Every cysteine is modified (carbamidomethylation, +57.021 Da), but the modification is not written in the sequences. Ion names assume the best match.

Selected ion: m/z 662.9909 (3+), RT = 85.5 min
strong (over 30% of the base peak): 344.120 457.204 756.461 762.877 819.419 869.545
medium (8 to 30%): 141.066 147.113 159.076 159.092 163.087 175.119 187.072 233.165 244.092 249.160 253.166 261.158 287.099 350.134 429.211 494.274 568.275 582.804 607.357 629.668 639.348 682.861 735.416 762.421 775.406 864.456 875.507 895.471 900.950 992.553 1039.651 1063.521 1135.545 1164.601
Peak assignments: y1 (175.119), y4 (494.274), y5 (607.357), y7 (735.416), y8 (864.456), y9 (992.553), y11 (1164.601), y11²⁺ (582.804), y12²⁺ (639.348), y13²⁺ (682.861), y14²⁺ (762.877), y15²⁺ (819.419), y16²⁺ (900.950), b2 (187.072), b3 (350.134), a2 (159.076)
ID: GEYLCSIGDKEGAITAFR (0.99)
Modifications: only the fixed ones
Chemical formula: C86H135N23O29S
Theoretical neutral mass: 1985.9517 Da
Source protein: 26S proteasome non-ATPase regulatory subunit 6 (NEMVEDRAFT_v1g195005, A7SZN8)
Residues: 108-125
Precursor neutral mass: 1985.951 Da

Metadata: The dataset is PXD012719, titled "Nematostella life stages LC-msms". Sample: Nematostella vectensis. The protease used was trypsin. Measured on Q Exactive (HCD).